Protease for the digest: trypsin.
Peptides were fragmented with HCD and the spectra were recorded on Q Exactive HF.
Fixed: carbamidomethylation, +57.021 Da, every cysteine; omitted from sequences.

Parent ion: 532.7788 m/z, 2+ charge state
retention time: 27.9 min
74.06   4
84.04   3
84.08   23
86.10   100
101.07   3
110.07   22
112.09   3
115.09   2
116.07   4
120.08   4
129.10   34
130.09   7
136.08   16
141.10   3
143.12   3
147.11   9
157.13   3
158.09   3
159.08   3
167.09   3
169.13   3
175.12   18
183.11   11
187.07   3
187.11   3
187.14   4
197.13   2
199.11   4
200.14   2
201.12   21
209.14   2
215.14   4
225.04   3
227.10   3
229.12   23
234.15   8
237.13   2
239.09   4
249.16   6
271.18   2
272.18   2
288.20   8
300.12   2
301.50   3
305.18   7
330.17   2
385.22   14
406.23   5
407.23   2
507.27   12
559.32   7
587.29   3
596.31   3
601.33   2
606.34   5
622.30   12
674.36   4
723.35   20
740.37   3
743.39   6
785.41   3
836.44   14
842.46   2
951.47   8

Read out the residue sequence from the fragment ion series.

A precursor at m/z 532.7788 with charge 2+ means a neutral mass of 1063.543 Da.

The y-ion series, read from the C-terminus, with a start of 19.018 (water plus a proton):
y1 147.11: +128.09 = K
y2 234.15: +87.04 = S
y3 305.18: +71.03 = A
y4 406.23: +101.05 = T
y5 507.27: +101.04 = T
y6 622.30: +115.03 = D
y7 723.35: +101.05 = T
y8 836.44: +113.09 = L/I
y9 951.47: +115.03 = D
From the final y ion to the whole peptide (MH+): 113.08 = L/I

The peptide matched here is IDLTDTTASK; its mass is calculated as 1063.540 Da. Telling L from I takes more than these masses.

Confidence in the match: firm
Peak assignments: Imm-T at 74.06, Imm-K-NH3 at 84.08, Imm-L/I at 86.10, y1-H2O at 129.10, y1-NH3 at 130.09, y1 at 147.11, internal-AS at 159.08, internal-LT-CO at 187.14, internal-LT-H2O at 197.13, a2 at 201.12, internal-LT at 215.14, b2 at 229.12, y2 at 234.15, y3 at 305.18, internal-DLT at 330.17, y4 at 406.23, y5 at 507.27, y6 at 622.30, y7 at 723.35, y8 at 836.44, y9 at 951.47